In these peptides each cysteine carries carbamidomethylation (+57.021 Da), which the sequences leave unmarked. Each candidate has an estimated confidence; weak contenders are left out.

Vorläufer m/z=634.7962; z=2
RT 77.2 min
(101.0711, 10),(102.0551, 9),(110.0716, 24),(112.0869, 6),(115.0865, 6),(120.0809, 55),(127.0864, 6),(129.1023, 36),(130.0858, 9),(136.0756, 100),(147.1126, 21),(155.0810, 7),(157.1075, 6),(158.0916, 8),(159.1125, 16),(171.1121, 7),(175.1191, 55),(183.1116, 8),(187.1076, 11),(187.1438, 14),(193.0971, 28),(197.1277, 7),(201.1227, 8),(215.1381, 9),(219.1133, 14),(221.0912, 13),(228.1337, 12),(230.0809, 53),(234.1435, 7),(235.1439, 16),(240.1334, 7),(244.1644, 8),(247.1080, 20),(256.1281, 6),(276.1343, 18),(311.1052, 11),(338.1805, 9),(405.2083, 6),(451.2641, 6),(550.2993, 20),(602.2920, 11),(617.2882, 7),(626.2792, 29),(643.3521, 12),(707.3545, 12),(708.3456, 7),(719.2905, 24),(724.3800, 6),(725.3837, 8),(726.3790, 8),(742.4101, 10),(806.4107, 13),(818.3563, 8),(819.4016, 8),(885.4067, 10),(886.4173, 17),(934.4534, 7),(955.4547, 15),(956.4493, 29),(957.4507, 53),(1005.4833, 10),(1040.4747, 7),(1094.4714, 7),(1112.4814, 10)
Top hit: RWCTDVFER (95%)
PTMs: only the fixed ones | Elemental formula: C55H81N17O16S | Calculated mass: 1267.5768 Da | Error: +0.8 ppm | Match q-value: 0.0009 | From protein: Heat shock 70 kDa protein 12B (Hspa12b, Q9CZJ2) | Protein positions: 568-576 | Protein's organism: Mus musculus
Ions assigned:
(101.0711, 10) (unassigned),(102.0551, 9) (immonium E),(110.0716, 24) (unassigned),(112.0869, 6) (immonium R-NH3),(115.0865, 6) (unassigned),(120.0809, 55) (immonium F),(127.0864, 6) (unassigned),(129.1023, 36) (unassigned),(130.0858, 9) (unassigned),(136.0756, 100) (unassigned),(147.1126, 21) (unassigned),(155.0810, 7) (unassigned),(157.1075, 6) (y1-H2O+),(158.0916, 8) (y1-NH3+),(159.1125, 16) (unassigned),(171.1121, 7) (unassigned),(175.1191, 55) (y1+),(183.1116, 8) (unassigned),(187.1076, 11) (unassigned),(187.1438, 14) (unassigned),(193.0971, 28) (unassigned),(197.1277, 7) (unassigned),(201.1227, 8) (unassigned),(215.1381, 9) (unassigned),(219.1133, 14) (unassigned),(221.0912, 13) (unassigned),(228.1337, 12) (unassigned),(230.0809, 53) (unassigned),(234.1435, 7) (unassigned),(235.1439, 16) (unassigned),(240.1334, 7) (unassigned),(244.1644, 8) (unassigned),(247.1080, 20) (unassigned),(256.1281, 6) (unassigned),(276.1343, 18) (unassigned),(311.1052, 11) (unassigned),(338.1805, 9) (unassigned),(405.2083, 6) (unassigned),(451.2641, 6) (unassigned),(550.2993, 20) (y4+),(602.2920, 11) (unassigned),(617.2882, 7) (unassigned),(626.2792, 29) (precursor-NH3++),(643.3521, 12) (unassigned),(707.3545, 12) (unassigned),(708.3456, 7) (unassigned),(719.2905, 24) (b5+),(724.3800, 6) (unassigned),(725.3837, 8) (unassigned),(726.3790, 8) (unassigned),(742.4101, 10) (unassigned),(806.4107, 13) (unassigned),(818.3563, 8) (b6+),(819.4016, 8) (unassigned),(885.4067, 10) (unassigned),(886.4173, 17) (unassigned),(934.4534, 7) (unassigned),(955.4547, 15) (unassigned),(956.4493, 29) (unassigned),(957.4507, 53) (unassigned),(1005.4833, 10) (unassigned),(1040.4747, 7) (unassigned),(1094.4714, 7) (b8+),(1112.4814, 10) (y8+)

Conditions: Source species: Mus musculus. Conditions of this sample: genotype: wild type; material: lung; extract: integral membrane fraction (carbonate-extracted); time: adult. The proteins underwent trypsin digestion.